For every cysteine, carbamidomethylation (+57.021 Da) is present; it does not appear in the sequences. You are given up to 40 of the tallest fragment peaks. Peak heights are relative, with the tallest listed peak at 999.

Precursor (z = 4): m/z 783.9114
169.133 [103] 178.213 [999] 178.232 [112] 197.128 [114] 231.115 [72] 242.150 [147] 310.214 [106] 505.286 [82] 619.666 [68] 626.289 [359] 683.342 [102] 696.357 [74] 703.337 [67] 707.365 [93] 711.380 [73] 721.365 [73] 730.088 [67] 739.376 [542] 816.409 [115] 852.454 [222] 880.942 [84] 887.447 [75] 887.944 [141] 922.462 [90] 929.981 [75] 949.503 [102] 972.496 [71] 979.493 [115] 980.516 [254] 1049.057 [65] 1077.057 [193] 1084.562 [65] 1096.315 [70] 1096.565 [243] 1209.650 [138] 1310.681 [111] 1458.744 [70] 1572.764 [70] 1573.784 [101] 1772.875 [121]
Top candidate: THTSQAILQPVLAAEDFTIFK(+114.04)AMMVQK
Conf.: near certain, 98%
Modified residues: a diglycine remnant of ubiquitin on K21
Formula: C140H226N36O41S2
Monoisotopic mass: 3131.6148 Da
Share of listed intensity explained: 57%
Bond coverage: 13 of 26
Measured neutral mass: 3131.616 Da
Order taken from the database: T1-A6, P10-L12, A14-E15, D16-F17, A22-M23, M24-K27
Fragment annotation:
169.133 [103](int(PV-CO)) 178.213 [999](?) 178.232 [112](?) 197.128 [114](int(PV)) 231.115 [72](int(MV)) 242.150 [147](int(LQ)) 310.214 [106](int(PVL)) 505.286 [82](y4) 619.666 [68](?) 626.289 [359](b6) 683.342 [102](?) 696.357 [74](?) 703.337 [67](?) 707.365 [93](y6) 711.380 [73](a7) 721.365 [73](b7-H2O) 730.088 [67](?) 739.376 [542](b7) 816.409 [115](?) 852.454 [222](b8) 880.942 [84](?) 887.447 [75](?) 887.944 [141](?) 922.462 [90](y15^2) 929.981 [75](?) 949.503 [102](y7) 972.496 [71](?) 979.493 [115](?) 980.516 [254](b9) 1049.057 [65](?) 1077.057 [193](y18^2) 1084.562 [65](?) 1096.315 [70](?) 1096.565 [243](y8) 1209.650 [138](y9) 1310.681 [111](y10) 1458.744 [70](?) 1572.764 [70](y12) 1573.784 [101](?) 1772.875 [121](y14)

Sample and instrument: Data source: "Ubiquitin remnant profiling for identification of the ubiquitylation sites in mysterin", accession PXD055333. The material is from Homo sapiens. Sample details: strain: HEK293T; material: cells; genotype: mysterin wild type overexpression; extract: K-ε-GG ubiquitin remnant peptide enrichment. Proteins were subjected to digestion with trypsin. Mass spectrometer Orbitrap Fusion Lumos, fragmentation HCD.